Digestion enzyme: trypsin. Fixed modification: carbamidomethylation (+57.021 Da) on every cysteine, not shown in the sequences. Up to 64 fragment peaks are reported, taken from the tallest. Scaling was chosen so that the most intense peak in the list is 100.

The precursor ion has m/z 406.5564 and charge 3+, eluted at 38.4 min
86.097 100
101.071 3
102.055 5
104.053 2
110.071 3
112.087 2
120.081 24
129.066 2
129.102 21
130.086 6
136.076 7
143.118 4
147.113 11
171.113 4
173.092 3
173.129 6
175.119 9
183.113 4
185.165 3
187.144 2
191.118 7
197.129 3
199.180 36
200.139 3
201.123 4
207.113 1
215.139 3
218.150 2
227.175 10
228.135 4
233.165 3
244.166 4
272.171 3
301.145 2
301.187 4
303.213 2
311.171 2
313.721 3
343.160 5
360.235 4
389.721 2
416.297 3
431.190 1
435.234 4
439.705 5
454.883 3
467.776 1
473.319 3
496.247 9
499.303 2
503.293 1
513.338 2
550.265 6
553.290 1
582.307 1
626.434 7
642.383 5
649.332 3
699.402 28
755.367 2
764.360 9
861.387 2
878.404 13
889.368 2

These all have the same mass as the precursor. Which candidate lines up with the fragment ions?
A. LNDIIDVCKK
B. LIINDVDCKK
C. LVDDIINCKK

B, peptide LIINDVDCKK.

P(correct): 0.99
Peak identities:
| m/z | ion |
|---|---|
| 147.11 | y1 |
| 435.23 | y3 |
| 550.27 | y4 |
| 649.33 | y5 |
| 764.36 | y6 |
| 878.40 | y7 |
| 439.71 | y7^2 |
| 496.25 | y8^2 |
| 227.18 | b2 |
| 129.10 | y1-H2O |
| 130.09 | y1-NH3 |
| 431.19 | y7-NH3^2 |
| 199.18 | a2 |
| 200.14 | int(IN-CO) |
| 228.14 | int(IN) |
| 343.16 | int(IND) |
| 86.10 | imm(L/I) |